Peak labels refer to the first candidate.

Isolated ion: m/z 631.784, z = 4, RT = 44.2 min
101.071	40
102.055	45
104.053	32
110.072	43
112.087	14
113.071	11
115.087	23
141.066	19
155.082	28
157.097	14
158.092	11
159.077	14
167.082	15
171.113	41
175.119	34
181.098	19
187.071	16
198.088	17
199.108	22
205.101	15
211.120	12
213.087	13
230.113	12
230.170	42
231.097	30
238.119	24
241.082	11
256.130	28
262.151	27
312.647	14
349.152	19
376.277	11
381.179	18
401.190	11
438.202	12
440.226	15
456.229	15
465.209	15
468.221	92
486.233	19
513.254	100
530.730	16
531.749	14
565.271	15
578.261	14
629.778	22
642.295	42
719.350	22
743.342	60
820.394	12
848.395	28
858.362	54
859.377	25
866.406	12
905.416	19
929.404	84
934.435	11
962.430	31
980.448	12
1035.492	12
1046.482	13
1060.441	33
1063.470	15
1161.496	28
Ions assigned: 101.071 (immonium Q), 102.055 (a1+), 104.053 (immonium M), 110.072 (immonium H), 112.087 (immonium R-NH3), 141.066 (int(GT-H2O)), 155.082 (int(PG)), 158.092 (y1-NH3+), 159.077 (int(GT)), 171.113 (int(PT-CO)), 175.119 (y1+), 181.098 (int(PT-H2O)), 187.071 (int(GE)), 199.108 (int(PT)), 230.113 (int(TQ)), 231.097 (a2+), 238.119 (int(GPT-H2O)), 241.082 (b2-H2O+), 256.130 (int(GPT)), 262.151 (y2+), 312.647 (y6-H2O++), 381.179 (int(PPGE)), 438.202 (int(PPGEG)), 456.229 (y4+), 465.209 (y9++), 468.221 (b4-H2O+), 486.233 (b4+), 513.254 (y5+), 530.730 (y10++), 565.271 (b5-H2O+), 629.778 (y12++), 642.295 (y6+), 719.350 (b7-H2O+), 743.342 (y7+), 848.395 (b8-H2O+), 858.362 (y8+), 866.406 (b8+), 905.416 (b9-H2O+), 929.404 (y9+), 962.430 (b10-H2O+), 980.448 (b10+), 1060.441 (y10+), 1063.470 (b22++), 1161.496 (y11+)
Best match: EEARPPGEGGTQGPTMADTEGGHSR
Reliability: confident, 99%
Mods: none | Calculated monoisotopic mass: 2523.1044 Da | Residues whose order the peaks leave open: E1-R4, P5-E8, T11-G13

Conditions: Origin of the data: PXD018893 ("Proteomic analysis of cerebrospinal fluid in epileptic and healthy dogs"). Sample species: Canis lupus familiaris. Recorded for this sample: material: cerebrospinal fluid. Digested with trypsin. Source instrument: Q Exactive Plus.